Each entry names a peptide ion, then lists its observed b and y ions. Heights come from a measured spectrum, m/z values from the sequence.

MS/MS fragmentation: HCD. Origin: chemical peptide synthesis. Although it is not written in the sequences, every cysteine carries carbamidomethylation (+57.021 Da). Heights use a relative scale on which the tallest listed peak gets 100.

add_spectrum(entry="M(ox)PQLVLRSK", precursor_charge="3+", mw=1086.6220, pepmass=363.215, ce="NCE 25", ions=[(147.113, 4, "y1"), (195.627, 2, "y3²⁺"), (234.145, 3, "y2"), (245.095, 6, "b2"), (252.169, 21, "y4²⁺"), (301.703, 18, "y5²⁺"), (358.245, 27, "y6²⁺"), (373.154, 10, "b3"), (390.246, 15, "y3"), (422.274, 16, "y7²⁺"), (470.801, 100, "y8²⁺"), (471.266, 3, "b8²⁺"), (486.238, 16, "b4"), (503.330, 68, "y4"), (585.307, 2, "b5"), (602.398, 20, "y5"), (715.482, 20, "y6"), (843.541, 6, "y7")])

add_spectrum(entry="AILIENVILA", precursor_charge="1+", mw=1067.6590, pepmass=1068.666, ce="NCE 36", ions=[(185.128, 65, "b2"), (203.139, 2, "y2"), (298.213, 100, "b3"), (411.297, 19, "b4"), (540.339, 11, "b5"), (654.382, 7, "b6"), (753.451, 14, "b7")])

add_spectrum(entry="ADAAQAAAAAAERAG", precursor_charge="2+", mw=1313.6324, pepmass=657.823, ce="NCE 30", ions=[(147.076, 1, "y2"), (187.071, 12, "b2"), (258.108, 58, "b3"), (303.178, 9, "y3"), (329.146, 34, "b4"), (432.220, 11, "y4"), (457.204, 22, "b5"), (493.754, 4, "y11²⁺"), (503.257, 32, "y5"), (528.241, 23, "b6"), (574.294, 46, "y6"), (599.278, 14, "b7"), (645.331, 65, "y7"), (670.315, 10, "b8"), (716.369, 77, "y8"), (741.353, 6, "b9"), (787.406, 92, "y9"), (812.390, 2, "b10"), (858.443, 100, "y10"), (986.501, 44, "y11"), (1057.538, 8, "y12"), (1128.576, 2, "y13")])

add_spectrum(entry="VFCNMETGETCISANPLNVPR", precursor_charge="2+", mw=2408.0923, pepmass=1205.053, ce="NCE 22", ions=[(272.172, 100, "y2"), (371.240, 25, "y3"), (485.283, 10, "y4"), (652.258, 6, "b5"), (695.420, 75, "y6"), (781.301, 19, "b6"), (809.463, 44, "y7"), (880.500, 20, "y8"), (882.348, 8, "b7"), (967.532, 64, "y9"), (1068.412, 20, "b9"), (1081.985, 27, "y19²⁺"), (1169.460, 9, "b10"), (1240.647, 20, "y11"), (1341.694, 25, "y12"), (1442.575, 25, "b12"), (1628.806, 19, "y15"), (1714.687, 18, "b15")])

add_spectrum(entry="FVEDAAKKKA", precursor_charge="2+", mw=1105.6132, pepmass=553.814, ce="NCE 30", ions=[(218.150, 15, "y2"), (247.144, 59, "b2"), (346.245, 13, "y3"), (366.224, 3, "y7²⁺"), (376.187, 7, "b3"), (430.745, 34, "y8²⁺"), (474.340, 5, "y4"), (480.280, 26, "y9²⁺"), (491.214, 6, "b4"), (509.290, 44, "b9²⁺"), (545.377, 10, "y5"), (616.414, 20, "y6"), (633.288, 3, "b6"), (731.441, 32, "y7"), (860.484, 100, "y8"), (889.478, 7, "b8"), (959.552, 4, "y9")])

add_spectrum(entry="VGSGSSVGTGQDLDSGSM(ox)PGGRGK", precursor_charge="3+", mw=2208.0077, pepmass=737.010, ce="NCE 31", ions=[(157.097, 30, "b2"), (204.134, 3, "y2"), (244.129, 11, "b3"), (286.169, 13, "y6²⁺"), (301.151, 5, "b4"), (359.687, 3, "y7²⁺"), (360.235, 2, "y3"), (388.183, 3, "b5"), (417.257, 6, "y4"), (431.714, 2, "y9²⁺"), (474.278, 6, "y5"), (475.215, 17, "b6"), (532.743, 5, "y11²⁺"), (571.331, 100, "y6"), (574.283, 3, "b7"), (589.285, 8, "y12²⁺"), (631.305, 3, "b8"), (646.799, 6, "y13²⁺"), (710.828, 3, "y14²⁺"), (718.366, 10, "y7"), (739.339, 24, "y15²⁺"), (789.862, 17, "y16²⁺"), (805.398, 6, "y8"), (818.373, 95, "y17²⁺"), (862.420, 14, "y9"), (867.907, 27, "y18²⁺"), (911.423, 25, "y19²⁺"), (949.452, 29, "y10"), (954.939, 11, "y20²⁺"), (983.450, 14, "y21²⁺"), (1026.966, 10, "y22²⁺"), (1032.459, 5, "b12"), (1055.477, 21, "y23²⁺"), (1064.479, 19, "y11"), (1177.563, 8, "y12"), (1292.590, 8, "y13"), (1477.670, 5, "y15"), (1635.739, 3, "y17")])

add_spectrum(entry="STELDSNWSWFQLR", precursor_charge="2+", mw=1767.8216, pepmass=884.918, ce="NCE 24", ions=[(175.119, 25, "y1"), (189.087, 15, "b2"), (288.203, 31, "y2"), (318.130, 55, "b3"), (416.262, 43, "y3"), (431.214, 19, "b4"), (546.241, 20, "b5"), (563.330, 69, "y4"), (633.273, 9, "b6"), (726.357, 7, "y11²⁺"), (747.316, 8, "b7"), (749.409, 47, "y5"), (790.878, 7, "y12²⁺"), (836.441, 100, "y6"), (841.402, 1, "y13²⁺"), (933.395, 16, "b8"), (1020.427, 4, "b9"), (1022.521, 49, "y7"), (1136.564, 25, "y8"), (1223.596, 41, "y9"), (1338.623, 52, "y10"), (1353.575, 2, "b11"), (1451.707, 18, "y11"), (1481.633, 2, "b12"), (1580.749, 4, "y12"), (1594.717, 2, "b13")])

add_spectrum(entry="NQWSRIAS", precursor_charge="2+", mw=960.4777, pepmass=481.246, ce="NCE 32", ions=[(106.050, 7, "y1"), (177.087, 6, "y2"), (243.109, 22, "b2"), (336.664, 6, "b5²⁺"), (446.272, 4, "y4"), (533.304, 51, "y5"), (672.321, 12, "b5"), (719.383, 100, "y6")])

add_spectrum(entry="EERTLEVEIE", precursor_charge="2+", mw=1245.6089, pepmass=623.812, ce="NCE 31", ions=[(148.060, 34, "y1"), (261.145, 37, "y2"), (379.688, 3, "b6²⁺"), (390.187, 2, "y3"), (429.222, 6, "b7²⁺"), (493.743, 7, "b8²⁺"), (629.325, 4, "b5"), (758.368, 26, "b6"), (857.436, 26, "b7"), (986.479, 100, "b8"), (1099.563, 11, "b9")])

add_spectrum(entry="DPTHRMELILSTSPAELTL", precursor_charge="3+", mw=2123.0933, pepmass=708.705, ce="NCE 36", ions=[(132.102, 34, "y1"), (213.087, 7, "b2"), (233.150, 100, "y2"), (314.135, 3, "b3"), (346.234, 5, "y3"), (434.193, 20, "b7²⁺"), (451.194, 3, "b4"), (490.735, 59, "b8²⁺"), (546.313, 6, "y5"), (547.277, 67, "b9²⁺"), (603.819, 51, "b10²⁺"), (607.295, 3, "b5"), (643.366, 7, "y6"), (647.335, 27, "b11²⁺"), (697.858, 6, "b12²⁺"), (741.375, 20, "b13²⁺"), (825.419, 24, "b15²⁺"), (867.378, 7, "b7"), (889.941, 36, "b16²⁺"), (946.483, 3, "b17²⁺"), (980.462, 12, "b8"), (1093.546, 17, "b9"), (1206.630, 12, "b10"), (1293.662, 3, "b11")])

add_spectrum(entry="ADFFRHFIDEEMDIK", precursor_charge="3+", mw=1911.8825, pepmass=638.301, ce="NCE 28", ions=[(147.113, 21, "y1"), (187.071, 6, "b2"), (260.197, 72, "y2"), (334.140, 3, "b3"), (375.224, 3, "y3"), (387.688, 11, "b6²⁺"), (461.222, 31, "b7²⁺"), (506.264, 5, "y4"), (517.764, 13, "b8²⁺"), (570.268, 3, "y9²⁺"), (575.277, 20, "b9²⁺"), (635.307, 5, "y5"), (637.309, 7, "b5"), (639.799, 14, "b10²⁺"), (704.320, 24, "b11²⁺"), (716.848, 4, "y11²⁺"), (764.349, 10, "y6"), (769.840, 5, "b12²⁺"), (774.368, 26, "b6"), (790.382, 10, "y12²⁺"), (827.354, 100, "b13²⁺"), (863.917, 17, "y13²⁺"), (879.376, 34, "y7"), (883.896, 3, "b14²⁺"), (921.437, 16, "b7"), (992.461, 14, "y8"), (1034.521, 6, "b8"), (1139.529, 3, "y9"), (1149.548, 3, "b9"), (1278.590, 1, "b10")])

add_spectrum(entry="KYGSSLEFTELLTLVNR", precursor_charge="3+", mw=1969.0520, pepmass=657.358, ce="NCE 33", ions=[(175.119, 12, "y1"), (289.162, 11, "y2"), (301.685, 1, "y5²⁺"), (388.230, 41, "y3"), (436.219, 1, "b4"), (501.314, 39, "y4"), (507.251, 5, "b9²⁺"), (523.251, 2, "b5"), (571.772, 4, "b10²⁺"), (602.362, 100, "y5"), (628.314, 2, "b11²⁺"), (636.335, 9, "b6"), (715.446, 54, "y6"), (735.380, 4, "b13²⁺"), (765.378, 20, "b7"), (828.530, 20, "y7"), (912.446, 11, "b8"), (957.573, 10, "y8"), (1013.494, 6, "b9"), (1058.620, 4, "y9"), (1142.536, 24, "b10"), (1255.620, 10, "b11")])

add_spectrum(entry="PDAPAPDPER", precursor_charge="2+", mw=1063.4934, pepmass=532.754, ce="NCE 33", ions=[(175.119, 13, "y1"), (213.087, 100, "b2"), (284.124, 67, "b3"), (307.151, 11, "y5²⁺"), (342.669, 3, "y6²⁺"), (381.177, 13, "b4"), (391.196, 18, "y7²⁺"), (401.214, 100, "y3"), (426.714, 10, "y8²⁺"), (452.214, 10, "b5"), (516.241, 3, "y4"), (613.294, 46, "y5"), (664.294, 4, "b7"), (684.331, 20, "y6"), (781.384, 100, "y7"), (852.421, 27, "y8"), (967.448, 21, "y9")])